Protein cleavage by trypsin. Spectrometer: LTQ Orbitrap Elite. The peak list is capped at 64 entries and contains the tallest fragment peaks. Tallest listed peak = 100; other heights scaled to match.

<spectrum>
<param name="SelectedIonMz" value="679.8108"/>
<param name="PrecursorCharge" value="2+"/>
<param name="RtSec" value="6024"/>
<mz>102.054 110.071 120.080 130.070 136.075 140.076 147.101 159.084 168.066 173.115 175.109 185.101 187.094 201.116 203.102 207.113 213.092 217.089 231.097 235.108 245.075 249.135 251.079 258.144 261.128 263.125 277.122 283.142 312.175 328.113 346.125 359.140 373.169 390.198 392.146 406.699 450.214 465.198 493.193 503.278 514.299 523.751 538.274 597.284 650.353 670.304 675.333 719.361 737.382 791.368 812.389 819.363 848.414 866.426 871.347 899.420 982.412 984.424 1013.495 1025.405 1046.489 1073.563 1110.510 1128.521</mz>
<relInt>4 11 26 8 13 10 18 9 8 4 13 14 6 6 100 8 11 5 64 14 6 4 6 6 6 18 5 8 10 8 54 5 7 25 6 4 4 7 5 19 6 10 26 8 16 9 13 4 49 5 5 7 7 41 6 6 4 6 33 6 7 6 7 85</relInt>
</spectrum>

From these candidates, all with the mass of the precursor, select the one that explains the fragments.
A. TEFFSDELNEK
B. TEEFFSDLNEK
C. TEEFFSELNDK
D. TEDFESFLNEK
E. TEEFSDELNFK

Answer: D
b and y ions matched in the spectrum: 4 for A, 4 for B, 2 for C, 10 for D and 3 for E.

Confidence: very strong, 99%
Annotation:
ion	m/z
a2	203.102
y9	1128.521
b2	231.097
b3	346.125
y6	737.382
y7	866.426
y8	1013.495
immonium F	120.080
y3	390.198
y4	503.278
y5	650.353
int SF	235.108
int SF-CO	207.113
b3-H2O	328.113
a4	465.198
y9-H2O	1110.510
y7-H2O	848.414
y3-NH3	373.169
int EDF	392.146
int ED	245.075
y2-H2O	258.144
b4	493.193
immonium E	102.054